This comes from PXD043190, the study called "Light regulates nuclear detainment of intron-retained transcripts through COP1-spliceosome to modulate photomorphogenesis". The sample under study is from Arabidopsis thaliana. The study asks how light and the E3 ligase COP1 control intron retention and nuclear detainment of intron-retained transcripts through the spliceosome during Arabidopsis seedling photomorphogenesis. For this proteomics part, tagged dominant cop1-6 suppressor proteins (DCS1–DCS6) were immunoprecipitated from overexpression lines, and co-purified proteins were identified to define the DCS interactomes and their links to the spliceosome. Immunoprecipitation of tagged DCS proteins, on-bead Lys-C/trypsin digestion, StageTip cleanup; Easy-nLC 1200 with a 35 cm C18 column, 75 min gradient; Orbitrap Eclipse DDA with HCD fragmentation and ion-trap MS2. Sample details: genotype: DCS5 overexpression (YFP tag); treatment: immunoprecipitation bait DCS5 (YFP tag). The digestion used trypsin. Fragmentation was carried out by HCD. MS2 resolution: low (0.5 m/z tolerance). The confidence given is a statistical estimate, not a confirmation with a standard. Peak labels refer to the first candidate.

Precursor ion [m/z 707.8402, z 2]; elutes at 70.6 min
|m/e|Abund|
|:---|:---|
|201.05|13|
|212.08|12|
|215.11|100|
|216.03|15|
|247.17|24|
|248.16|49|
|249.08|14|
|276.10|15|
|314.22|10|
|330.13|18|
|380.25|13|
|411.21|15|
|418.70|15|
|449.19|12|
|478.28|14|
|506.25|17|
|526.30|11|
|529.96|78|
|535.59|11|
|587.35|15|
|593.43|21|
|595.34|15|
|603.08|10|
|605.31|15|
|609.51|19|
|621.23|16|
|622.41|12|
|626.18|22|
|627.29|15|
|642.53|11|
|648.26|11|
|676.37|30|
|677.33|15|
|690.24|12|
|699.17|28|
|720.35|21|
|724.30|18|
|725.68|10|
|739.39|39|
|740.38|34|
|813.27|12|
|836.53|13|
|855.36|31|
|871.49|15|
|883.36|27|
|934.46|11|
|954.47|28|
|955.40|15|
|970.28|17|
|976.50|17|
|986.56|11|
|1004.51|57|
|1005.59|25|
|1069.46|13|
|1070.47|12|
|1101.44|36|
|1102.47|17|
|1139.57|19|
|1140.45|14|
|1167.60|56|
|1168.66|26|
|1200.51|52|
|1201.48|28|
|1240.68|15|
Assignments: 247.17 -> y2 +DL, 724.30 -> y6, 871.49 -> y7 +F, 986.56 -> y8 +D, 1101.44 -> y9 +D, 1200.51 -> y10 +V, 215.11 -> b2 +TI, 314.22 -> b3 +V, 934.46 -> b8, 411.21 -> b4-H2O, 526.30 -> b5-H2O, 1069.46 -> a9, 1102.47 -> y9 isotope, 1201.48 -> y10 isotope
Interpretation: TIVDDFKDYADL - confident
PTMs: none; Bonds covered: 7 of 11; Measured neutral mass: 1413.666 Da